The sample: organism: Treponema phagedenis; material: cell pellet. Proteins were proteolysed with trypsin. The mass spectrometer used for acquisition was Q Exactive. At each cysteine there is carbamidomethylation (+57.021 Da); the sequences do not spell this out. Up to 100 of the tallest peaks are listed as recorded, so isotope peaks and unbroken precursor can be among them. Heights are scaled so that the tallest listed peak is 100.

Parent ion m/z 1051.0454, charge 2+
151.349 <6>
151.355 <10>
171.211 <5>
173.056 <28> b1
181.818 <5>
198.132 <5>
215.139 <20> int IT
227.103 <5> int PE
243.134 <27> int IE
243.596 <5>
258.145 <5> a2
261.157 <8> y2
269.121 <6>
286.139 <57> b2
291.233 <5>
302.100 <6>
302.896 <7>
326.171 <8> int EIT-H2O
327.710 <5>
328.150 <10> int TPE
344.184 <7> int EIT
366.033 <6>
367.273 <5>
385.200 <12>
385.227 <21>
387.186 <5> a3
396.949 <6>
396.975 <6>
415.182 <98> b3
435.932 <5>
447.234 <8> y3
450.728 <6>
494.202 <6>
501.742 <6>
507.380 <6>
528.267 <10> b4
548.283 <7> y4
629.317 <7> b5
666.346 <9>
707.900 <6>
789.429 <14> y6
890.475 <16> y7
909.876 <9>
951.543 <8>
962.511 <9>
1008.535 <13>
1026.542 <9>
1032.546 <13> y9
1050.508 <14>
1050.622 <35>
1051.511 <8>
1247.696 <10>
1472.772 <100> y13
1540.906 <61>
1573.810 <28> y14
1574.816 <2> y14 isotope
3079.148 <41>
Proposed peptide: (carb)-EIEITPETLAATLQTWNK 0.90
Formula: C93H149N23O32
Monoisotopic mass: 2100.0739 Da
Precursor error: +1.1 ppm
Intensity explained: 56%
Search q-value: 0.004
Neutral mass: 2100.076 Da
Residues whose order the peaks leave open: P6-L9, L13-Q14, N17-K18